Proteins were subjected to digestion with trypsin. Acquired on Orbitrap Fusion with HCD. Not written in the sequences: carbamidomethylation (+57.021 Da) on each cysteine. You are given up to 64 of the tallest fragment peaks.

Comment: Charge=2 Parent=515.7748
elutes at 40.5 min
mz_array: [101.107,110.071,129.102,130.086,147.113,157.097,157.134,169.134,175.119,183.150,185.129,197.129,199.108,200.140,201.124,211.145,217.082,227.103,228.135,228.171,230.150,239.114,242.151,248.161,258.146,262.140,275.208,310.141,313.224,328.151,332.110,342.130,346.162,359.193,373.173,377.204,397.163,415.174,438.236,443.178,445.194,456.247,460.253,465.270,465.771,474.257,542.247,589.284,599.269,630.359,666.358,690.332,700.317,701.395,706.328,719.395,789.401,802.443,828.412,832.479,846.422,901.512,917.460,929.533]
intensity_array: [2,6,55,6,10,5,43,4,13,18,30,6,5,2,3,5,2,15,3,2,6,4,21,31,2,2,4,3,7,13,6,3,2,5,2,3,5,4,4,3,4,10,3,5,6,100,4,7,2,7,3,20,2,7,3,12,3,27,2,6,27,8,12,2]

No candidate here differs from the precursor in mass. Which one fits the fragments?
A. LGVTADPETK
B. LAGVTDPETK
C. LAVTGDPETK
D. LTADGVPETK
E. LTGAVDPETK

B, peptide LAGVTDPETK.

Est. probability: 0.99
Assignments: 147.113: y1; 248.161: y2; 377.204: y3; 474.257: y4; 589.284: y5; 690.332: y6; 789.401: y7; 846.422: y8; 917.460: y9; 185.129: b2; 242.151: b3; 129.102: y1-H2O; 130.086: y1-NH3; 230.150: y2-H2O; 359.193: y3-H2O; 456.247: y4-H2O; 828.412: y8-H2O; 157.134: a2; 157.097: internal GV; 199.108: internal PE-CO; 201.124: internal VT; 217.082: internal TD; 227.103: internal PE; 228.135: internal AGV; 258.146: internal GVT; 310.141: internal PET-H2O; 328.151: internal PET; 342.130: internal DPE; 373.173: internal GVTD; 443.178: internal TDPE; 101.107: K immonium